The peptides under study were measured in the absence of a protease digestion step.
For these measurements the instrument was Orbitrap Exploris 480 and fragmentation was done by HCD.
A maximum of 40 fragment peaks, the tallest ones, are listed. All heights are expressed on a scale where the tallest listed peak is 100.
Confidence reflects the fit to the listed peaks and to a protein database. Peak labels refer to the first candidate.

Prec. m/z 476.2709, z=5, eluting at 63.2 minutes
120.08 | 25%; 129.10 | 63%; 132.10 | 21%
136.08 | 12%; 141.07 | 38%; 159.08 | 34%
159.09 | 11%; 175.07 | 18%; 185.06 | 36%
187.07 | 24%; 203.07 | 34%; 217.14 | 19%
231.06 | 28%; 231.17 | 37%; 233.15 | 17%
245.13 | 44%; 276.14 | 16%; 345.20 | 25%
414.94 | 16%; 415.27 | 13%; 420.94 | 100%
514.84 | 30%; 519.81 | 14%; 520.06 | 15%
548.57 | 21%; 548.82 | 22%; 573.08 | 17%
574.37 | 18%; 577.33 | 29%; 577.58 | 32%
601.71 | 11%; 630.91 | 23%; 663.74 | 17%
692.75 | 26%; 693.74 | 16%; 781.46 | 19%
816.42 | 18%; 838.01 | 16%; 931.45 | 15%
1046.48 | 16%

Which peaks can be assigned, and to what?
- 132.10: y1 +L
- 233.15: y2 +T
- 574.37: y9^2
- 630.91: y10^2 +L
- 420.94: y10^3
- 781.46: y12^2 +WD
- 838.01: y13^2 +L
- 601.71: y14^3 +K
- 663.74: y16^3 +SV
- 692.75: y17^3 +S
- 187.07: b2 +AD
- 159.08: a2
- 120.08: Imm-F
- 159.09: Imm-W

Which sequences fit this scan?
ADDSSVKLWDLRKLKNFKTL (prob. 99%)

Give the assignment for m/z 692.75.
The peak at m/z 692.75 is the ion y17^3, which here means the last 17 residues (SSVKLWDLRKLKNFKTL), charge 3+.